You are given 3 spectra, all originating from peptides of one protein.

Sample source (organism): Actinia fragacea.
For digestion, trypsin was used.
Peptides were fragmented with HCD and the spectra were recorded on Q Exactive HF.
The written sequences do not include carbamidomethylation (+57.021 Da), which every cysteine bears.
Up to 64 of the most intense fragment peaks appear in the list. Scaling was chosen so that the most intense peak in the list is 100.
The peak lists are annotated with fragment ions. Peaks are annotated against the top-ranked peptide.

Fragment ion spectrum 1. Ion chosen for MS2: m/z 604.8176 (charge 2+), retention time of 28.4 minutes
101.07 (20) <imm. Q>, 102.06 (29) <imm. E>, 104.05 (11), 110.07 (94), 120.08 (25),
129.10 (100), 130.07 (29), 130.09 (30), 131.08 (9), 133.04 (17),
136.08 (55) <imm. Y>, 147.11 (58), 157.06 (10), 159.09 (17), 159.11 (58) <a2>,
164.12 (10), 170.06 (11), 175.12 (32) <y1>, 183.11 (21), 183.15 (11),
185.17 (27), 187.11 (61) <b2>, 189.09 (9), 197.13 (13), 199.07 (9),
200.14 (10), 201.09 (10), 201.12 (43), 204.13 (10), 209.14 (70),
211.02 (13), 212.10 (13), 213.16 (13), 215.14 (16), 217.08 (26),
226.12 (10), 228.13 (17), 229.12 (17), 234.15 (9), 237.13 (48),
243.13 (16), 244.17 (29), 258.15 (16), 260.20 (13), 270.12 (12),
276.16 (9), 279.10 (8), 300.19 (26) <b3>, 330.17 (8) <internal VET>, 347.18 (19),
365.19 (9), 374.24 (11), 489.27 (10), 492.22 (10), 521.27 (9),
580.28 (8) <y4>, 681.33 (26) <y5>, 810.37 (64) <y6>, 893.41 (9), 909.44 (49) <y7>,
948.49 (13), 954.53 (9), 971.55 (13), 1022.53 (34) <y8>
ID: SVLVETNQYR (very high)

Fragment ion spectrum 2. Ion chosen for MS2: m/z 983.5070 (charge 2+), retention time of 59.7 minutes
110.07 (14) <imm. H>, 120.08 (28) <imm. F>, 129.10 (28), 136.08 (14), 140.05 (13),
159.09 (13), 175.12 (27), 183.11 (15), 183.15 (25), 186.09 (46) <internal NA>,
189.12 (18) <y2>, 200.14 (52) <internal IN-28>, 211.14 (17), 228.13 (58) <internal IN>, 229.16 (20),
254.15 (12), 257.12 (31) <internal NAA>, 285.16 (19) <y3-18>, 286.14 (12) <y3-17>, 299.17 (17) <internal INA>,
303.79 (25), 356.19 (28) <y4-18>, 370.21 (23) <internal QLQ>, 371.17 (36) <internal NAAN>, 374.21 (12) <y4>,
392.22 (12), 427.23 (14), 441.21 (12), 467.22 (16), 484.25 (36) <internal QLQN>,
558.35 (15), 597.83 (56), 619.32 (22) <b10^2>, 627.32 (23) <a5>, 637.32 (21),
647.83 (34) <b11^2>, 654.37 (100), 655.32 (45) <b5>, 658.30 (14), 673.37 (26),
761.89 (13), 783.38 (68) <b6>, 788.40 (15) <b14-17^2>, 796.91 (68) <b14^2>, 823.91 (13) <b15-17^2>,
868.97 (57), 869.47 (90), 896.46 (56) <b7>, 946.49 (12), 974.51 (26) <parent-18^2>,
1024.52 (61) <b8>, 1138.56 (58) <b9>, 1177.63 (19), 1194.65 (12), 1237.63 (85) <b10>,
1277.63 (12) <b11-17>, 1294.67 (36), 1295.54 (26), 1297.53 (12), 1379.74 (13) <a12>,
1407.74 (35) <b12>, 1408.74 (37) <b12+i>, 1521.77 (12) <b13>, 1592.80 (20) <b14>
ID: FQEHLQLQNVGINAANIG (very high)

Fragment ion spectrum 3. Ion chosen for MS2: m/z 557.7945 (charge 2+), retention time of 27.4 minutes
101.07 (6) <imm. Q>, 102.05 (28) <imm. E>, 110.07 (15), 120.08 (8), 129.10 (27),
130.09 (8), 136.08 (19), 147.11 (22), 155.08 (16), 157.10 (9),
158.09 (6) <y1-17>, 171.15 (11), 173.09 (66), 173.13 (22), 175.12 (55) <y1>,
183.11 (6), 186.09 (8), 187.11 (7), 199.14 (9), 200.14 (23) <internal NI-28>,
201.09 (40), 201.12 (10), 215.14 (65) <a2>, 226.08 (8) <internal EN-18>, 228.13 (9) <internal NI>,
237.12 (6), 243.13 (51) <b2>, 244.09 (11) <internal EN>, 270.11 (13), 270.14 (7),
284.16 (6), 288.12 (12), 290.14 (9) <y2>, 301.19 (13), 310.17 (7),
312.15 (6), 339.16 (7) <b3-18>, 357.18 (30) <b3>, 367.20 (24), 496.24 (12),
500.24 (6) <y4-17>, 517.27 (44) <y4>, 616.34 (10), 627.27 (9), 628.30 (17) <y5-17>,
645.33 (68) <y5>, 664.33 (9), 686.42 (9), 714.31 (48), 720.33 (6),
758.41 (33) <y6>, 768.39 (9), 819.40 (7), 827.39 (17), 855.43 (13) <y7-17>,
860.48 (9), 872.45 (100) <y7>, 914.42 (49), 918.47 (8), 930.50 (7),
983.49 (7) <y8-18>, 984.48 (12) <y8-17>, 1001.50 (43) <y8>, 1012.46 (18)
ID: IENIQNLDR (very high)

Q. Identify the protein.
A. Clathrin heavy chain (LOC116303332, A0A6P8IR16, Actinia tenebrosa).